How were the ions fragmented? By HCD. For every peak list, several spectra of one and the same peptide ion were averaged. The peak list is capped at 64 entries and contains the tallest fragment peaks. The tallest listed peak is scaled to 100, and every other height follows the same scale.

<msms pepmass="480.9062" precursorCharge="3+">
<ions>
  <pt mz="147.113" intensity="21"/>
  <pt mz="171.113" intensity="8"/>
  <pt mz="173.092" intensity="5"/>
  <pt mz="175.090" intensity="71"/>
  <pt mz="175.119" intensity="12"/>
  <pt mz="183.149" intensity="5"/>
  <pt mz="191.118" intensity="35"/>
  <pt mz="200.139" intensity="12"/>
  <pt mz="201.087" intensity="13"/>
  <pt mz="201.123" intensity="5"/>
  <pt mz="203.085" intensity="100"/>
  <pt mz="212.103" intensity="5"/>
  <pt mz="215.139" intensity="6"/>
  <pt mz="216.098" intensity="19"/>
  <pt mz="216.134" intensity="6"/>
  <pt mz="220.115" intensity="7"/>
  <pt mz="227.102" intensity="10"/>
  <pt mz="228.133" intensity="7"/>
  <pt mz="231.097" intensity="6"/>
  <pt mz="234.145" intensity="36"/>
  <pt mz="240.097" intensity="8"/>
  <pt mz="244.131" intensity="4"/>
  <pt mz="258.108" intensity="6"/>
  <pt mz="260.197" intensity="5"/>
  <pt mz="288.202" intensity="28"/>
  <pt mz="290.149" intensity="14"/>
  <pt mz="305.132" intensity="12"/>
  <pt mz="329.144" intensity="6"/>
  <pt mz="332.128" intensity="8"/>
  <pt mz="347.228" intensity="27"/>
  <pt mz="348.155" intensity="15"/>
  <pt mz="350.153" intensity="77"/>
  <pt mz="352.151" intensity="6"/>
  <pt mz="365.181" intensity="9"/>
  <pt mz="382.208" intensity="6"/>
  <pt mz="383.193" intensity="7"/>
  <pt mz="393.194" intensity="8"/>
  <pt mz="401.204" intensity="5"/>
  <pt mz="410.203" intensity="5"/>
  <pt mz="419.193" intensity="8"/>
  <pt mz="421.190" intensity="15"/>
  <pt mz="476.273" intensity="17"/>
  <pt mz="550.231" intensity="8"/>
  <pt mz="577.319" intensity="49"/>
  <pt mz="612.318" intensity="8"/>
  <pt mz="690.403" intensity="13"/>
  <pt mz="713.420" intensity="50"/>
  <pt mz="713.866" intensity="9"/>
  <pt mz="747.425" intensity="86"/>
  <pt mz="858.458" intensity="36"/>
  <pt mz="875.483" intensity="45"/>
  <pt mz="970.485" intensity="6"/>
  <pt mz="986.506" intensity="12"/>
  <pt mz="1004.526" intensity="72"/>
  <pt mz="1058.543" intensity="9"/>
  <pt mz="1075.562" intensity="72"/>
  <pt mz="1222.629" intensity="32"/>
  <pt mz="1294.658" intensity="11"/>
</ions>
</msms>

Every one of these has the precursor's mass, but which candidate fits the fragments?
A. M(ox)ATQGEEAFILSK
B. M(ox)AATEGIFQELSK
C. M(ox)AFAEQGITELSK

It is C, M(ox)AFAEQGITELSK.

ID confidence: high
Marked peaks: {"y1": 147.113, "y2": 234.145, "y3": 347.228, "y4": 476.273, "y5": 577.319, "y6": 690.403, "y7": 747.425, "y8": 875.483, "y9": 1004.526, "y10": 1075.562, "y11": 1222.629, "y2-H2O": 216.134, "y8-NH3": 858.458, "y9-H2O": 986.506, "y10-NH3": 1058.543, "int GI": 171.113, "int AE-CO": 173.092, "int AE": 201.087, "int LS": 201.123, "int IT": 215.139, "int TE": 231.097, "int EQ-H2O": 240.097, "int EQ": 258.108, "int AFA": 290.149, "int AEQ": 329.144, "int FAE": 348.155, "int GITE": 401.204, "int AFAE": 419.193}